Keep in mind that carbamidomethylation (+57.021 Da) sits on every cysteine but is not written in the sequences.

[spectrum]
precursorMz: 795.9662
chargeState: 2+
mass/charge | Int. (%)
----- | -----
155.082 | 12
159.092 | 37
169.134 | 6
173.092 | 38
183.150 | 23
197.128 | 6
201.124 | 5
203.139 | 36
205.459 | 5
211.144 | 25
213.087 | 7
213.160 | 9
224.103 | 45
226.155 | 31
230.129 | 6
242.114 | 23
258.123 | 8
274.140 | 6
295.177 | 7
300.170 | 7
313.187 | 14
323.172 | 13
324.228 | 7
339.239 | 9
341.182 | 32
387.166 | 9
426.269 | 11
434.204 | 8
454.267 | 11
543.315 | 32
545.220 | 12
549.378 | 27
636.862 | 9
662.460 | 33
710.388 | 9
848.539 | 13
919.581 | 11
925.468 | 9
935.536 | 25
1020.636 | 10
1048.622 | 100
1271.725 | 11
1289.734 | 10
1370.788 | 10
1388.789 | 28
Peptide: LPKPIIWAEPGSVIA (high, 99%)
Modified residues: none
Monoisotopic mass: 1589.9181 Da
Precursor mass error: -0.2 ppm
Bonds covered: 9 of 14
Neutral mass: 1589.918 Da
Residues the ladder does not order: L1-P2, P4-I5, P10-S12, I14-A15
Assigned peaks:
- 1048.622: b9
- 224.103: int. PGS-H2O
- 159.092: immonium W
- 203.139: y2
- 662.460: b6
- 341.182: int. PGSV
- 543.315: y6
- 226.155: int. PK
- 1388.789: b13
- 549.378: b5
- 211.144: b2
- 242.114: int. PGS
- 183.150: a2
- 848.539: b7
- 155.082: int. PG
- 919.581: b8
- 1271.725: b12-H2O
- 454.267: int. PGSVI
- 1370.788: b13-H2O
- 1289.734: b12
- 387.166: int. WAE
- 710.388: int. PIIWAE
- 339.239: b3
- 213.160: int. VI
- 258.123: int. WA
- 324.228: int. PII
- 300.170: int. IW
- 230.129: int. WA-CO

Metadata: No protease was used to prepare these peptides. The instrument was Q Exactive.